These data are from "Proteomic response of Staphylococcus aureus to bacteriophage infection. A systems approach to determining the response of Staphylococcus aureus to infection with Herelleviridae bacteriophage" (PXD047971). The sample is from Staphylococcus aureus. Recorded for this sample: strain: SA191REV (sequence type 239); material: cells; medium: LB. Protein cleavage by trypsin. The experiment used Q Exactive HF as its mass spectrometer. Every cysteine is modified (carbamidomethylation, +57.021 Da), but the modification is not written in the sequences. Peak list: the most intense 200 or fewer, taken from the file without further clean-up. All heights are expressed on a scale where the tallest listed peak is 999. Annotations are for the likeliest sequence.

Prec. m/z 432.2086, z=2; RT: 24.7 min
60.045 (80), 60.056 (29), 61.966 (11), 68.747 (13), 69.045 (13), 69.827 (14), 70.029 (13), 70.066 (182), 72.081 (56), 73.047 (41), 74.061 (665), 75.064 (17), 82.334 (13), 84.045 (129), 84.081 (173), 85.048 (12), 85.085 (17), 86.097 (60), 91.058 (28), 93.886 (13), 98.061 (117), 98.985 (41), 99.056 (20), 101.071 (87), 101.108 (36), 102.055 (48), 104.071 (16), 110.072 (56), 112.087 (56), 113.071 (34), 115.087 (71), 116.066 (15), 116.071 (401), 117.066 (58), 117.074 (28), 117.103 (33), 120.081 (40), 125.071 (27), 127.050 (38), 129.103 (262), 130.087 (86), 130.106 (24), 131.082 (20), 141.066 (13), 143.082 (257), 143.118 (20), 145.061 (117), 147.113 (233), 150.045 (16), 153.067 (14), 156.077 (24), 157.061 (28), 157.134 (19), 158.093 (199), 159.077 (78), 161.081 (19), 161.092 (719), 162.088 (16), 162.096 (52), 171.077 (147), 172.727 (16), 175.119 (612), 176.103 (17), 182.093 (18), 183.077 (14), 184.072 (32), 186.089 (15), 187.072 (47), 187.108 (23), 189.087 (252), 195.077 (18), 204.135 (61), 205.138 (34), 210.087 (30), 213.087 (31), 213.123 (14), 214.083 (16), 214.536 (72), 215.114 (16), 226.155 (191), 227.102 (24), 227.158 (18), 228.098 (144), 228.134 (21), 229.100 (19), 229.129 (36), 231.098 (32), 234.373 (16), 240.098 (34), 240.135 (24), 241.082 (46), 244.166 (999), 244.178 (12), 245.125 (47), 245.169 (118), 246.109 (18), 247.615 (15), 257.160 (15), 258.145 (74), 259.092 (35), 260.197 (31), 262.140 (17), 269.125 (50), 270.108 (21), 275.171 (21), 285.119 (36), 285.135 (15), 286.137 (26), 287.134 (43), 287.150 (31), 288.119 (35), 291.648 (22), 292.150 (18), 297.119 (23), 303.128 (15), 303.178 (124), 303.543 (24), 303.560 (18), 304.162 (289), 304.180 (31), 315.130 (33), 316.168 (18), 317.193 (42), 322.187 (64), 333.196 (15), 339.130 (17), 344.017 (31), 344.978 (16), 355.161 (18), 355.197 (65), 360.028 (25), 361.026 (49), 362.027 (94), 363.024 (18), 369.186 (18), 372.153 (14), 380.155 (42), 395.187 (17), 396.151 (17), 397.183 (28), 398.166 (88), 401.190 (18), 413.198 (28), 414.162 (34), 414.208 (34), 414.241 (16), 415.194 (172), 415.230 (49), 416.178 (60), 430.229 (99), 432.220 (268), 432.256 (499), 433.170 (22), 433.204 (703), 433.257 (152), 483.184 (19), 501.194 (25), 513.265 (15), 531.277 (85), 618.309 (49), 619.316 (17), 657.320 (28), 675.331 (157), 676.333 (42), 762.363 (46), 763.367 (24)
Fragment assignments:
immonium S	60.045
immonium P	70.066
a1	74.061
a1 isotope	75.064
immonium E-H2O	84.045
immonium K-NH3	84.081
immonium E-H2O isotope	85.048
immonium K-NH3 isotope	85.085
immonium K	101.108
immonium E	102.055
internal SG-CO	117.066
internal SG-H2O	127.050
y1-H2O	129.103
y1-NH3	130.087
y1-H2O isotope	130.106
internal TG-CO	131.082
internal TG-H2O	141.066
internal SG	145.061
y1	147.113
internal TG	159.077
a2	161.092
a2 isotope	162.096
b2-H2O	171.077
internal GE	187.072
b2	189.087
y2-H2O	226.155
internal EP	227.102
y2-H2O isotope	227.158
b3-H2O	228.098
b3-H2O isotope	229.100
y2	244.166
y2 isotope	245.169
b3	246.109
internal TGE-H2O	270.108
internal TGE	288.119
internal GSTG	303.128
b4-H2O	315.130
y3-H2O	355.197
b5-H2O	416.178
y4	430.229
y5-H2O	513.265
y5	531.277
y6	618.309
y6 isotope	619.316
y7-H2O	657.320
y7	675.331
y7 isotope	676.333
y8	762.363
y8 isotope	763.367
Shortlist:
1. TSGSTGEPK	0.99
Mods: none; Calculated monoisotopic mass: 862.4032 Da; Precursor mass error: -0.7 ppm; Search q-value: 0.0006; Termini: one end was not made by the enzyme; Stretches of unproven order: G6-E7